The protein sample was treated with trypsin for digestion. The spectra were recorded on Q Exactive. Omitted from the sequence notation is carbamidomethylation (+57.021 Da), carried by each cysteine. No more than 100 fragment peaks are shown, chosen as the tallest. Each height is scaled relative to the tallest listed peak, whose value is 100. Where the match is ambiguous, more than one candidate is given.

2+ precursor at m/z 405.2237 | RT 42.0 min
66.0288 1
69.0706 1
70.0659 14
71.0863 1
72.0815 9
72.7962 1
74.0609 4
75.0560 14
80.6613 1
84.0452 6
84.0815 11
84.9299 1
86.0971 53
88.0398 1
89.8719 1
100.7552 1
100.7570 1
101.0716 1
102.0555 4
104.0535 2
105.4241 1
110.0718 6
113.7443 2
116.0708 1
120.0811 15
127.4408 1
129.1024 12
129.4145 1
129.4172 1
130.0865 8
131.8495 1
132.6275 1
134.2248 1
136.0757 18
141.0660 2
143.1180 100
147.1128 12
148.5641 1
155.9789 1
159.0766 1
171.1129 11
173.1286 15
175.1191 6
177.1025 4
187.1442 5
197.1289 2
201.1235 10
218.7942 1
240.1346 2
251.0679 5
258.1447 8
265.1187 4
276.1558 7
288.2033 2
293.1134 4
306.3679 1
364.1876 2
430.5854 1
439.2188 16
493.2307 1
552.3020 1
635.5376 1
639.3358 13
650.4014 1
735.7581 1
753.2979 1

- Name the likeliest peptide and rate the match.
  GISIYEK 98%

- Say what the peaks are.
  [(84.0452, "immonium E-H2O"), (84.0815, "immonium K-NH3"), (86.0971, "immonium L/I"), (102.0555, "immonium E"), (129.1024, "y1-H2O+"), (130.0865, "y1-NH3+"), (136.0757, "immonium Y"), (143.1180, "a2+"), (147.1128, "y1+"), (171.1129, "b2+"), (173.1286, "IS-CO internal"), (201.1235, "IS internal"), (240.1346, "b3-H2O+"), (258.1447, "b3+"), (265.1187, "YE-CO internal"), (276.1558, "y2+"), (293.1134, "YE internal"), (364.1876, "SIY internal"), (439.2188, "y3+"), (493.2307, "SIYE internal"), (552.3020, "y4+"), (639.3358, "y5+")]